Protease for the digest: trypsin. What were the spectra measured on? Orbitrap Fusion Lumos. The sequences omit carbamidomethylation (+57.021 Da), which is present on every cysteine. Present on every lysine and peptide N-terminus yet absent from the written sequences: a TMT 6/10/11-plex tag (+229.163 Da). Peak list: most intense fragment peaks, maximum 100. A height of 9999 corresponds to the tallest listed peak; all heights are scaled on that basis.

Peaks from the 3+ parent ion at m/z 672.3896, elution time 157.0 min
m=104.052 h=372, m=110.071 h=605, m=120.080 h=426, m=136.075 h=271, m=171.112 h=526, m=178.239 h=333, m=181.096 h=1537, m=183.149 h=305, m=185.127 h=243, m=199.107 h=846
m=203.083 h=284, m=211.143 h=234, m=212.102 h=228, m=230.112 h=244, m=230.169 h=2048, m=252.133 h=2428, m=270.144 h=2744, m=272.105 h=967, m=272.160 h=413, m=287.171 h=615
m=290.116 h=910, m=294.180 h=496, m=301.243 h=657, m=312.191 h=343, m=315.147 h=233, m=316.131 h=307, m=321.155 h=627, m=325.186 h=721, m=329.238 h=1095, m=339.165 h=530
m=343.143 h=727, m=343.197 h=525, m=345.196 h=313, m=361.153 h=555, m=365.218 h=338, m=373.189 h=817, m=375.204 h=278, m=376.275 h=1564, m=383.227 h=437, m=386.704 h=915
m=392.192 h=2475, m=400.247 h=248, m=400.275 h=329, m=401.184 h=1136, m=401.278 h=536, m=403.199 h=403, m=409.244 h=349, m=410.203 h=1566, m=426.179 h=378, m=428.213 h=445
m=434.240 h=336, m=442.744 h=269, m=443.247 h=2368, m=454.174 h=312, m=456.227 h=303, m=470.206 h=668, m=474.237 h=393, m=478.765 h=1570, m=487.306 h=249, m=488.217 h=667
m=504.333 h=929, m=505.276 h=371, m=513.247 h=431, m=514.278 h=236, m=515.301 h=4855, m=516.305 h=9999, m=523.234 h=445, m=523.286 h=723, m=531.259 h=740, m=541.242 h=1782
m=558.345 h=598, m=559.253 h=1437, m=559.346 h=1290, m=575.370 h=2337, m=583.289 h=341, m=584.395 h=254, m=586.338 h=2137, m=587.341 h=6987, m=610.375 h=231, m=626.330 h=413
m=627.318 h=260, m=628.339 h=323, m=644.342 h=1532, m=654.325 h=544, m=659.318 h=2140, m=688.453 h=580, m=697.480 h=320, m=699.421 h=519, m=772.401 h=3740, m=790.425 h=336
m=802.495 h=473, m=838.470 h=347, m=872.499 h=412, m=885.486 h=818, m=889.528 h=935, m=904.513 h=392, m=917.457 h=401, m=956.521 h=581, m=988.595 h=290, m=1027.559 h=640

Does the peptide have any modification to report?
Yes, report deamidation on N1.

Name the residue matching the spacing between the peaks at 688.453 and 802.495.
The gap is 114.042, which matches asparagine (N), residue mass 114.043.

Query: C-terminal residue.
The residue is lysine (K).

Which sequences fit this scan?
* N(deam)DGAAILAAVSNIAQK (0.98)

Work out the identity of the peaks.
772.401 [b6+], 575.370 [y3+], 659.318 [b5+], 230.169 [intact tag], 376.275 [y1+], 889.528 [y6+], 504.333 [y2+], 885.486 [b7+], 1027.559 [b9+], 558.345 [y3-NH3+], 956.521 [b8+], 688.453 [y4+], 802.495 [y5+], 872.499 [y6-NH3+], 345.196 [b1+], 988.595 [y7+], 487.306 [y2-NH3+]

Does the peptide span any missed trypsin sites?
Zero.

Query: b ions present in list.
b1, b5, b6, b7, b8 and b9.

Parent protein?
NADH-ubiquinone oxidoreductase 75 kDa subunit, mitochondrial (NDUFS1, A0ABI7ZB33), residues 448 to 463.